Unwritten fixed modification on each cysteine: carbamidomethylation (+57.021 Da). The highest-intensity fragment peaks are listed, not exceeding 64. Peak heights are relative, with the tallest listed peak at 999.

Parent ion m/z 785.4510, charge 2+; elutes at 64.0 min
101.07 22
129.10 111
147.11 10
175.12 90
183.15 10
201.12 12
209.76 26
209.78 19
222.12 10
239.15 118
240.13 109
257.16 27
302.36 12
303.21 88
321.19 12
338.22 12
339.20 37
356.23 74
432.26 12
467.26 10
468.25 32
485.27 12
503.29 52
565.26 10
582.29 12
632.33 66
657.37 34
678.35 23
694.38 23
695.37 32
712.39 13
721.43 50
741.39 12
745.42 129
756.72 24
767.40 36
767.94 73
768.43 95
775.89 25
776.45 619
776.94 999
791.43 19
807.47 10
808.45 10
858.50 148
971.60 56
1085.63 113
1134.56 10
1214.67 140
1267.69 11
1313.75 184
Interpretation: QKVENLLLEAEKR (near certain)
Chemical formula: C68H120N20O22 | Theoretical neutral mass: 1568.8886 Da | Precursor mass error: -0.7 ppm | Share of listed intensity explained: 86% | Source protein: Rho-associated protein kinase 2 (ROCK2, O75116) | Species: Homo sapiens | Order taken from the database: none
Ion assignments:
- 175.12: y1
- 303.21: y2
- 432.26: y3
- 503.29: y4
- 632.33: y5
- 745.42: y6
- 858.50: y7
- 971.60: y8
- 1085.63: y9
- 1214.67: y10
- 1313.75: y11
- 657.37: y11^2
- 721.43: y12^2
- 257.16: b2
- 356.23: b3
- 485.27: b4
- 712.39: b6
- 1267.69: b11
- 239.15: b2-18
- 240.13: b2-17
- 338.22: b3-18
- 339.20: b3-17
- 467.26: b4-18
- 468.25: b4-17
- 582.29: b5-17
- 694.38: b6-18
- 695.37: b6-17
- 807.47: b7-18
- 808.45: b7-17
- 101.07: a1
- 776.45: precursor-18^2
- 776.94: precursor-17^2

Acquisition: The sample was taken from Homo sapiens. Conditions of this sample: material: cultured breast cancer cells. Digestion protease: trypsin. Tandem mass spectra were obtained by HCD.